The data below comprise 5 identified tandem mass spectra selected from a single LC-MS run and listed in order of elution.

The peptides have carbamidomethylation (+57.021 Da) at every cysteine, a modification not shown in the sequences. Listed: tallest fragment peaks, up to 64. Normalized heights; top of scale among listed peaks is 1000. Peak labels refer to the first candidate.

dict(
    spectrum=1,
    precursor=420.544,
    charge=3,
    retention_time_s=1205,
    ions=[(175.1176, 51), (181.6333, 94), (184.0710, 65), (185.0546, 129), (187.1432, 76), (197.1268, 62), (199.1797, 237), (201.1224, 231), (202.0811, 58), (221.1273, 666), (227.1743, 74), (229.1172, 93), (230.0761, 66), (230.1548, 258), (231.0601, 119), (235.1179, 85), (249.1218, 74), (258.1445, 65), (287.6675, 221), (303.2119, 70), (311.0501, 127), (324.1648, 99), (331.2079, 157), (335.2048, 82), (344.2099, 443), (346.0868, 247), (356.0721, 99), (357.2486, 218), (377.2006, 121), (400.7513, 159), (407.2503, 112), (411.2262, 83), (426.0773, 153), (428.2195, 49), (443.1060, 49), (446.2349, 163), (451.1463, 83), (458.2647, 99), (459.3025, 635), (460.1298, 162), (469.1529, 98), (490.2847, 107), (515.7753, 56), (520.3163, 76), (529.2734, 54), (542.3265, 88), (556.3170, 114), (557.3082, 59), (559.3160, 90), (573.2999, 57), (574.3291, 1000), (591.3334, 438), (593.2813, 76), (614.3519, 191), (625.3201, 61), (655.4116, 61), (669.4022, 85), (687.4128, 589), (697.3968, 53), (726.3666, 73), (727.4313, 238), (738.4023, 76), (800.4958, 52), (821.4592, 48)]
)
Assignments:
303.2119  y2
459.3025  y4
230.1548  y4++
574.3291  y5
287.6675  y5++
687.4128  y6
344.2099  y6++
800.4958  y7
400.7513  y7++
458.2647  y8++
515.7753  y9++
230.0761  b2
460.1298  b4
443.1060  b4-NH3
202.0811  a2
199.1797  internal II-CO
201.1224  internal DI-CO
227.1743  internal II
229.1172  internal DI
231.0601  internal DD
346.0868  internal DDD
Peptide: NDDDIIN[+0.9840]GVRK
Confidence: very strong

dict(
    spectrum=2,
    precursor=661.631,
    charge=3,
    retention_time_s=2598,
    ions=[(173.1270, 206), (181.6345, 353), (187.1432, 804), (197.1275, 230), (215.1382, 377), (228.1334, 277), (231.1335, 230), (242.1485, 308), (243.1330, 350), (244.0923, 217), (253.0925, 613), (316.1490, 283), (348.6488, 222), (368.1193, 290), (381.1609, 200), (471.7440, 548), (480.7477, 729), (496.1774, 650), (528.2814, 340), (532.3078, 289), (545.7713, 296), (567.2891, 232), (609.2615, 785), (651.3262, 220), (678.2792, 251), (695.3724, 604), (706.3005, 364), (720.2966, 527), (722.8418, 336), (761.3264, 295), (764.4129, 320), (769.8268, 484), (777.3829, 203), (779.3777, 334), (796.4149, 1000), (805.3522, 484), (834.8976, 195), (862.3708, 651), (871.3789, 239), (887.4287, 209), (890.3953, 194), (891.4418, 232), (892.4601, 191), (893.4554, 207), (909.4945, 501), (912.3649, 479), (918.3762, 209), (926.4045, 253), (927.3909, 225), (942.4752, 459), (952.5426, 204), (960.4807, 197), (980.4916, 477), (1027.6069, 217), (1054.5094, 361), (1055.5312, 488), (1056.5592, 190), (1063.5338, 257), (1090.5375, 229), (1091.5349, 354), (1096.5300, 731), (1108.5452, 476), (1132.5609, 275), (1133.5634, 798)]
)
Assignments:
253.0925  b2
368.1193  b3
496.1774  b4
609.2615  b5
348.6488  b6++
912.3649  b8
720.2966  b12++
769.8268  b13++
805.3522  b14++
862.3708  b15++
926.4045  b16++
242.1485  y2-H2O
243.1330  y2-NH3
1054.5094  y9-NH3
678.2792  b6-H2O
761.3264  b13-NH3++
Peptide: DHDQLSTDFENHVANQL
Confidence: very strong

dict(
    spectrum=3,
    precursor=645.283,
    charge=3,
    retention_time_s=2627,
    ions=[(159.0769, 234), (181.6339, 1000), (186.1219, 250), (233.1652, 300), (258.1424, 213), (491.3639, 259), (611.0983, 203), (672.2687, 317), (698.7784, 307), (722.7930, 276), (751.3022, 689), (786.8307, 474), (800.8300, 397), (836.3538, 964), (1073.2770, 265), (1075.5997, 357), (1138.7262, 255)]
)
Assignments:
159.0769  b2
258.1424  b3
722.7930  b13++
751.3022  b14++
800.8300  b15++
836.3538  b16++
Peptide: TGVEGYHDEDGFHGVAML
Confidence: strong

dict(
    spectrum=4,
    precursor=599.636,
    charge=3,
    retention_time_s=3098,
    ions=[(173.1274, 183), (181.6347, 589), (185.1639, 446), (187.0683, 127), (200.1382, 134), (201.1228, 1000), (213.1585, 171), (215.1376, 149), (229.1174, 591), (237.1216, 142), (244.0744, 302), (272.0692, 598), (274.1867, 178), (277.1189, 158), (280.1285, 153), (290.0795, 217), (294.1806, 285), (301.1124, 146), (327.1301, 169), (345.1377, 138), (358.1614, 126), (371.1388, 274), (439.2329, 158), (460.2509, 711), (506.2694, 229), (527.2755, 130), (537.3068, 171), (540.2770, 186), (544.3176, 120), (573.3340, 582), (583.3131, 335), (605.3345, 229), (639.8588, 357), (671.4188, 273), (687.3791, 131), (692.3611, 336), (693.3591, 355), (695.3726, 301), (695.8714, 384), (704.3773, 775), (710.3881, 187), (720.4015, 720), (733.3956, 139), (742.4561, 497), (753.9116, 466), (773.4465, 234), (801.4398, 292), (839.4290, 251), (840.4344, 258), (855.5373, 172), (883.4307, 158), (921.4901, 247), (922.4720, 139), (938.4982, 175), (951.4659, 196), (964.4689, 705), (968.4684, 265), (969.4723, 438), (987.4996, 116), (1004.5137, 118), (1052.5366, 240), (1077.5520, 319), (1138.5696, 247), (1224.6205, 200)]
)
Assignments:
294.1806  y2
544.3176  y4
801.4398  y6
938.4982  y7
1052.5366  y8
583.3131  y9++
639.8588  y10++
704.3773  y11++
753.9116  y12++
290.0795  b2
695.3726  y11-H2O++
695.8714  y11-NH3++
272.0692  b2-H2O
371.1388  b3-H2O
Peptide: ECVELLNHWAHLFK isolated at M+1
Confidence: very strong

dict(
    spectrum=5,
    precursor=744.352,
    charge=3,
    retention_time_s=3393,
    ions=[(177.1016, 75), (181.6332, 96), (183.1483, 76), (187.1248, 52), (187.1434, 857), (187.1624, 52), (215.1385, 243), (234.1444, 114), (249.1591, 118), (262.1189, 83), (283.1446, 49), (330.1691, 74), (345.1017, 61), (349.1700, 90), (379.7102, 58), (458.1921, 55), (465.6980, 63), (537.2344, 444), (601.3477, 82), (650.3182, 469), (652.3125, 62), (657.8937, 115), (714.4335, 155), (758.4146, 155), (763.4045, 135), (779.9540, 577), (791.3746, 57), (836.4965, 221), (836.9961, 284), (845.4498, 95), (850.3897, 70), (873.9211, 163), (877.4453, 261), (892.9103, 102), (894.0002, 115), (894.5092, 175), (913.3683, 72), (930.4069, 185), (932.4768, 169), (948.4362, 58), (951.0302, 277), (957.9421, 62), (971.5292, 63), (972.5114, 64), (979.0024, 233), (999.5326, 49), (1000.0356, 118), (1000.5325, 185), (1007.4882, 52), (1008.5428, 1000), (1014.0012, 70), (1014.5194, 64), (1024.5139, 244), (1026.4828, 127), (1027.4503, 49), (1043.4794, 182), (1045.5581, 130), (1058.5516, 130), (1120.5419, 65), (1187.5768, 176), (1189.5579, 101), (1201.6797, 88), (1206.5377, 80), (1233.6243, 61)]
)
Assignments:
234.1444  y2
349.1700  y3
537.2344  y5
650.3182  y6
763.4045  y7
877.4453  y8
1024.5139  y9
1187.5768  y10
1043.4794  b10
1206.5377  b11
1007.4882  y9-NH3
913.3683  b9-NH3
Peptide: ANQGSQSQELYFNIIGMDSK isolated at M+1
Confidence: very strong

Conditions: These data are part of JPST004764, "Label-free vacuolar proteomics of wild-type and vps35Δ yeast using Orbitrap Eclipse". Source species: Saccharomyces cerevisiae. Recorded for this sample: strain: BY4741; material: isolated vacuoles; genotype: vps35 deletion; time: stationary phase. Protease used: trypsin. Acquisition details: instrument Orbitrap Eclipse, fragmentation HCD.